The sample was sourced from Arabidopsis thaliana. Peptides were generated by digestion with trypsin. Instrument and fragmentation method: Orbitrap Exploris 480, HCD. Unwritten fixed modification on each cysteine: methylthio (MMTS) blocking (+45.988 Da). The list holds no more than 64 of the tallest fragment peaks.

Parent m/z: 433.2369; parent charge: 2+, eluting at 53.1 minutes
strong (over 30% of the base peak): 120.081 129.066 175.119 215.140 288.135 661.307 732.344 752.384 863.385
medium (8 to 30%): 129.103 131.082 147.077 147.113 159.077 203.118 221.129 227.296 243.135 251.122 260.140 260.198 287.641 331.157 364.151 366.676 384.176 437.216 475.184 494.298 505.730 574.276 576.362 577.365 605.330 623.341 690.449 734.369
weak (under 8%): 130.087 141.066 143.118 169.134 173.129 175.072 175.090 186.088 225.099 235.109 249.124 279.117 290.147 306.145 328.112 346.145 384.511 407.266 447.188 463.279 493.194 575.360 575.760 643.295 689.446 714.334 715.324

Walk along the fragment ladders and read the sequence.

Precursor at m/z 433.2369 and 2+, hence neutral mass 864.459 Da.

From the C-terminus, the y series, with water plus one proton (19.018) as its origin:
y1 147.113: +128.095 = K
y2 260.198: +113.085 = L/I
y3 407.266: +147.068 = F
y4 494.298: +87.032 = S
y5 623.341: +129.043 = E
y6 752.384: +129.043 = E
Delta mass, final y ion to intact peptide (MH+): 113.08 = L/I

IEESFIK matches; calculated mass 864.459 Da. The mass differences alone cannot distinguish L from I.

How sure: confident, 99%
Assigned peaks:
| m/z | ion |
|---|---|
| 147.113 | y1 |
| 260.198 | y2 |
| 407.266 | y3 |
| 494.298 | y4 |
| 623.341 | y5 |
| 752.384 | y6 |
| 243.135 | b2 |
| 129.103 | y1-H2O |
| 130.087 | y1-NH3 |
| 605.330 | y5-H2O |
| 734.369 | y6-H2O |
| 215.140 | a2 |
| 364.151 | internal-ESF |
| 493.194 | internal-EESF |
| 120.081 | imm(F) |